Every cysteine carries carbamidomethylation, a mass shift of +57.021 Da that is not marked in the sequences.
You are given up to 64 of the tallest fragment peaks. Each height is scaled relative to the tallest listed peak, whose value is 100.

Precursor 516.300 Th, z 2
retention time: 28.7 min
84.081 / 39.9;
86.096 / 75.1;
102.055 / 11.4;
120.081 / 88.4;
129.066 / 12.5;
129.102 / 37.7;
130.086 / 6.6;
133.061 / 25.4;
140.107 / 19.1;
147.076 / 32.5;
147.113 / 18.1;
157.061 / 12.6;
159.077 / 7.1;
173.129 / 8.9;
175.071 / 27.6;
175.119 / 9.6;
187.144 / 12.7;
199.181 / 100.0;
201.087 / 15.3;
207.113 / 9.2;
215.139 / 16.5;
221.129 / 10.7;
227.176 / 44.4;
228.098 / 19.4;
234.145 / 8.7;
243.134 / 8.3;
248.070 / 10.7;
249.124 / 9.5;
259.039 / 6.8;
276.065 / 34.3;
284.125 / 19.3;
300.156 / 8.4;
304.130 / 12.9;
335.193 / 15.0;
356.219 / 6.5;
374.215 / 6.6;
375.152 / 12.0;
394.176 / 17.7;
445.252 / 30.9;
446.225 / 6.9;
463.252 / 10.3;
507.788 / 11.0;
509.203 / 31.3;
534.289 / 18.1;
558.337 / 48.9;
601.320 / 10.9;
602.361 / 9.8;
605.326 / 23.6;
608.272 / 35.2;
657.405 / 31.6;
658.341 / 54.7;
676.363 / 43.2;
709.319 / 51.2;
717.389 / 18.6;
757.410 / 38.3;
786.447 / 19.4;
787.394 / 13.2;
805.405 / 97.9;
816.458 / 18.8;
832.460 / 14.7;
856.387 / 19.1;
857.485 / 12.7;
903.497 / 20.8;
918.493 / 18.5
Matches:
  KADALK(prop)AMK | 40%
  LTVDEAVRK as its M+1 isotope | 25%
  something else | 35%
More than one peptide fits the precursor and some of the fragments.
Neutral mass: 1030.585 Da
Marked peaks (top candidate): 147.113 = y1 | 832.460 = y7 | 903.497 = y8 | 129.102 = y1-H2O | 130.086 = y1-NH3 | 507.788 = precursor-NH3(2+) | 84.081 = imm K-NH3 | 86.096 = imm L/I

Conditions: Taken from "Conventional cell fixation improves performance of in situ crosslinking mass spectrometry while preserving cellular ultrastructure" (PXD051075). The study's record names Escherichia coli and Homo sapiens. Conditions of this sample: strain: A549; material: cells; treatment: 4% formaldehyde fixation; dose: 1 mM labeling reagent; time: 30 min labeling; medium: Ham's F-12K with 10% FBS. Proteolysis was carried out with trypsin. Instrument: Orbitrap Eclipse; fragmentation: HCD.